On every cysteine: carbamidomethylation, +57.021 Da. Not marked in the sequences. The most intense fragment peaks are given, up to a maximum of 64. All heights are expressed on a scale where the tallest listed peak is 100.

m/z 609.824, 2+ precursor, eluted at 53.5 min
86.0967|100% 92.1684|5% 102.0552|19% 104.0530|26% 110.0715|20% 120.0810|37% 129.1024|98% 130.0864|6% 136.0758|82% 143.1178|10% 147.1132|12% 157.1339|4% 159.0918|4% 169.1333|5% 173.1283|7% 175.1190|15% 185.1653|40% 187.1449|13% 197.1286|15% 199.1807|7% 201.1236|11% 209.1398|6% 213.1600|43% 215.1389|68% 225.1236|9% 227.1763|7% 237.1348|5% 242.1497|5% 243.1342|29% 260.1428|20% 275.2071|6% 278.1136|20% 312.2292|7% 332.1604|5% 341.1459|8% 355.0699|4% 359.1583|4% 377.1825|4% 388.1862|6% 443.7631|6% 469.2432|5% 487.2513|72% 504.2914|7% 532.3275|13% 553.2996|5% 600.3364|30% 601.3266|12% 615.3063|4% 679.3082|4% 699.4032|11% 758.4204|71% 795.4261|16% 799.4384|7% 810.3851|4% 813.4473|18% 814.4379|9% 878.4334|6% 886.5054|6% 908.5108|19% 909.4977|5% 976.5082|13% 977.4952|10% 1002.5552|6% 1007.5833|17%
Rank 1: ELYNVLPGGEK, confident, 99%
Chemical formula: C55H87N13O18
Share of listed intensity explained: 59%
Cleavages seen: 6 of 10
Organism: Mus musculus
Observed mass: 1217.633 Da
Peaks accounted for: 86.0967 is Imm-L/I, 102.0552 is a1, 129.1024 is y1-18, 130.0864 is y1-17, 136.0758 is Imm-Y, 147.1132 is y1, 185.1653 is int. VL-28, 213.1600 is int. VL, 215.1389 is a2, 225.1236 is b2-18, 243.1342 is b2, 278.1136 is int. YN, 341.1459 is int. PGGE, 377.1825 is int. YNV, 388.1862 is b3-18, 469.2432 is y5-18, 487.2513 is y5, 600.3364 is y6, 699.4032 is y7, 813.4473 is y8, 976.5082 is y9

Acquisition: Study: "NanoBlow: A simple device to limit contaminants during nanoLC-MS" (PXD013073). organism=Mus musculus. Sample details: material: brain tryptic digest; dose: 100 ng peptide injected. Cleaved with trypsin. Fragmentation: HCD; instrument: Q Exactive.